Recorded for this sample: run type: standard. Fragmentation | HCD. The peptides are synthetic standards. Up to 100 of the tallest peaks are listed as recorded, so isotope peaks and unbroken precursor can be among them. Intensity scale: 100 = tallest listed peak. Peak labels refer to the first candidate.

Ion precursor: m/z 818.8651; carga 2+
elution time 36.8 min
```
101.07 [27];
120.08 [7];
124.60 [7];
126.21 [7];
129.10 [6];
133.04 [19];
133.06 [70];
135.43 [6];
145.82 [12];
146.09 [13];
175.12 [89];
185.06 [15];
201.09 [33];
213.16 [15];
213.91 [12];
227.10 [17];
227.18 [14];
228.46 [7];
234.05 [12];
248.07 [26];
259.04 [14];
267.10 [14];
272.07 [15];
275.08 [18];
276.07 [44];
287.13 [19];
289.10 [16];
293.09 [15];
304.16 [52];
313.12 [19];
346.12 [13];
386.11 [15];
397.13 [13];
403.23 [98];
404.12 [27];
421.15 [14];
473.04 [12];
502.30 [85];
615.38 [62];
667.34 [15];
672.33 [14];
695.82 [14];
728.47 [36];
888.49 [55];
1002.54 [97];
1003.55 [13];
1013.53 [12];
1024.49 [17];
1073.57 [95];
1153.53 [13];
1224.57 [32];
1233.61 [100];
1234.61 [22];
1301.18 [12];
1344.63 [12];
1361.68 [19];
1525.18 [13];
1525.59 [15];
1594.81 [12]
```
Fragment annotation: [(101.07, "Imm-Q"), (133.04, "Imm-C(cam)"), (175.12, "y(1)"), (213.16, "int. LV"), (248.07, "a(2)"), (275.08, "int. NC[Carbamidomethyl]"), (276.07, "b(2)"), (287.13, "y(2)-NH3"), (289.10, "int. C[Carbamidomethyl]Q"), (304.16, "y(2)"), (346.12, "int. C[Carbamidomethyl]AN"), (386.11, "b(3)-H2O"), (403.23, "y(3)"), (404.12, "b(3)"), (502.30, "y(4)"), (615.38, "y(5)"), (672.33, "y(11)-H2O++"), (728.47, "y(6)"), (888.49, "y(7)"), (1002.54, "y(8)"), (1003.55, "y(8) isotope"), (1073.57, "y(9)"), (1233.61, "y(10)"), (1234.61, "y(10) isotope"), (1344.63, "y(11)-NH3"), (1361.68, "y(11)")]
Potential peptides:
1) DC[Carbamidomethyl]QC[Carbamidomethyl]ANC[Carbamidomethyl]LLVVER | 99%
Elemental formula: C64H109N21O23S3
Theoretical neutral mass: 1635.7167 Da
Precursor error: -0.7 ppm
Intensity explained: 68%
Bond coverage: 11 of 12